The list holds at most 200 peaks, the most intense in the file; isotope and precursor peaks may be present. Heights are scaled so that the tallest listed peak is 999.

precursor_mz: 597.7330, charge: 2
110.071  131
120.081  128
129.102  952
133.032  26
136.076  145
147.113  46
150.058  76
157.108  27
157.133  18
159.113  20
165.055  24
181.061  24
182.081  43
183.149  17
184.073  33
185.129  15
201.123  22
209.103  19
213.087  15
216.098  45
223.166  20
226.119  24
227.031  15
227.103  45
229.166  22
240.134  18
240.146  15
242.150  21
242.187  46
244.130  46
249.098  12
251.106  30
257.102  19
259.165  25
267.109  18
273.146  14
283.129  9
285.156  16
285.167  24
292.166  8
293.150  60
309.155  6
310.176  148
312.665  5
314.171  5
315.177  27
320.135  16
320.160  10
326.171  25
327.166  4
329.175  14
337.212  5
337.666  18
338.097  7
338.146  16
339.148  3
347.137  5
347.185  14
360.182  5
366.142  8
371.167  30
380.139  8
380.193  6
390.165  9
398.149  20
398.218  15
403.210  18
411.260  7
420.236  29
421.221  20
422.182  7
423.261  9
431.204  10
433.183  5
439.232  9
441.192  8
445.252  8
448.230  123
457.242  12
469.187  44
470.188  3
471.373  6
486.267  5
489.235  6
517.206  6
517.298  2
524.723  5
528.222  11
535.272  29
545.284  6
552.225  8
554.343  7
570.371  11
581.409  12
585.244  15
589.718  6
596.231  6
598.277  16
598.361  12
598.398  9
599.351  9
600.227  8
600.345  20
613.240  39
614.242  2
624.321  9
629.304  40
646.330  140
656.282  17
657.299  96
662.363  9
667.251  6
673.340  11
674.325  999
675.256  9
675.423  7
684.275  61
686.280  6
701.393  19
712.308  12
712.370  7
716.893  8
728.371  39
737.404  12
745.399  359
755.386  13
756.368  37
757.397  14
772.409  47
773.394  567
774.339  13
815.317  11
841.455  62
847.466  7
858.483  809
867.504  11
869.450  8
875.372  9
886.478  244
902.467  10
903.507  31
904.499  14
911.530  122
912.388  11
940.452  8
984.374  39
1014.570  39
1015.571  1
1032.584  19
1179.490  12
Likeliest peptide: SQMEHAMETM
Estimated probability: 0.85
Competing matches: something unlisted (prob. 0.15)
Calculated mass: 1193.4515 Da | Explained intensity: 6% | Cleavages seen: 7 of 9 | Protein match: Protein S100-A10 (S100A10, P60903) | Protein positions: 3-12 | Neutral mass: 1193.451 Da | Order not fixed by the main ion series: S1-Q2, E4-H5
Peak labels: 110.071: immonium H | 150.058: y1 | 216.098: b2 | 251.106: y2 | 347.137: b3 | 585.244: a5 | 613.240: b5 | 614.242: b5 isotope | 656.282: a6 | 667.251: b6-NH3 | 684.275: b6 | 815.317: b7
Further peaks fit a co-eluting peptide: RQYPEVIKY (2+, m/z 598.33): 182.081: y1 | 285.167: b2 | 310.176: y2 | 423.261: y3 | 448.230: b3 | 545.284: b4 | 674.325: b5 | 773.394: b6 | 886.478: b7 | 1014.570: b8

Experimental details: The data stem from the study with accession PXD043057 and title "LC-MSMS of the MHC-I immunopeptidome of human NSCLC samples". Material from Homo sapiens was analysed. Sample details: material: lung tumor tissue; clinical group: non-small cell lung carcinoma; extract: MHC class I immunoprecipitation (W6/32), eluted peptides. The workflow contained no protease digestion step. Instrument = orbitrap.